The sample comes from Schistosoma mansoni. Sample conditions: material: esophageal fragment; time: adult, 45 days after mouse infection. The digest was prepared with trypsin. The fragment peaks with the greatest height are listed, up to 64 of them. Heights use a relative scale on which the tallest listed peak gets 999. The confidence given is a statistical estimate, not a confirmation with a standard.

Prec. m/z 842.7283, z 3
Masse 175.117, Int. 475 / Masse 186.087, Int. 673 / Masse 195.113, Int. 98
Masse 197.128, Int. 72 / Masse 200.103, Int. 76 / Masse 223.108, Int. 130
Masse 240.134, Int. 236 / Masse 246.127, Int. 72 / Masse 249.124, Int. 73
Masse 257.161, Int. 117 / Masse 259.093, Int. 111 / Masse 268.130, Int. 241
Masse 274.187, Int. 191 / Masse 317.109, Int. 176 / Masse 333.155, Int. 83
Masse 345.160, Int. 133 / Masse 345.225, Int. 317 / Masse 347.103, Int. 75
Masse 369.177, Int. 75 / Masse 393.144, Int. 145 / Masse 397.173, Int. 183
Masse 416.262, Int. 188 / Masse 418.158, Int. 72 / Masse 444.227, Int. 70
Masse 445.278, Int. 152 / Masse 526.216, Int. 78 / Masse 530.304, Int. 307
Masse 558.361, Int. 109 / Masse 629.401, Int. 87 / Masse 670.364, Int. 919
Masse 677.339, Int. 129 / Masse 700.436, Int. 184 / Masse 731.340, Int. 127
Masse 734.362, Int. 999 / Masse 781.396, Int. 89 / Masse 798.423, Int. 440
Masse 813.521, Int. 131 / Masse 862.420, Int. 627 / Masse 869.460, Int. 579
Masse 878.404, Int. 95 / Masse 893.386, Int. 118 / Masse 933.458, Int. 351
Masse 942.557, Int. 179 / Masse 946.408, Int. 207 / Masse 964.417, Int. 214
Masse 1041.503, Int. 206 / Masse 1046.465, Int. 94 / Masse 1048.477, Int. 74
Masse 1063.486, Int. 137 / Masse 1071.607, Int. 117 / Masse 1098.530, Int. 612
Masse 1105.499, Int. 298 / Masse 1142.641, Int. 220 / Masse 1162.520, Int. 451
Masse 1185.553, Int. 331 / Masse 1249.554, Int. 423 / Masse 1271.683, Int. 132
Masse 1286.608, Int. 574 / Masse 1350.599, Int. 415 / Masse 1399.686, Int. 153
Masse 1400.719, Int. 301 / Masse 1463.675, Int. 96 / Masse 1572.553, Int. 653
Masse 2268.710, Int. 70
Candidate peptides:
* GQFTGEC(+57.02)IAVLTSGGDAQGM(+15.99)NAAVR - firm
Chemical formula: C103H168N32O38S2
Calculated mass: 2525.1639 Da
Precursor error: -0.3 ppm
Neutral mass: 2525.163 Da
Peak assignments:
y1: 175.117
y2: 274.187
y3: 345.225
y4: 416.262
y5: 530.304
y6: 677.339
y7: 734.362
y8: 862.420
y9: 933.458
y10: 1048.477
y11: 1105.499
y12: 1162.520
y13: 1249.554
y14: 1350.599
y15: 1463.675
b2: 186.087
b3: 333.155
b8: 893.386
b9: 964.417
b10: 1063.486
y2-NH3: 257.161
y7-CH4SO: 670.364
y8-CH4SO: 798.423
y9-CH4SO: 869.460
y11-CH4SO: 1041.503
y12-CH4SO: 1098.530
y13-CH4SO: 1185.553
y14-CH4SO: 1286.608
y15-CH4SO: 1399.686
b9-H2O: 946.408
b10-NH3: 1046.465
internal-AQ: 200.103
internal-FT: 249.124
internal-SGGD: 317.109
internal-C(+57.02)IA: 345.160
internal-GEC(+57.02): 347.103
internal-C(+57.02)IAV: 444.227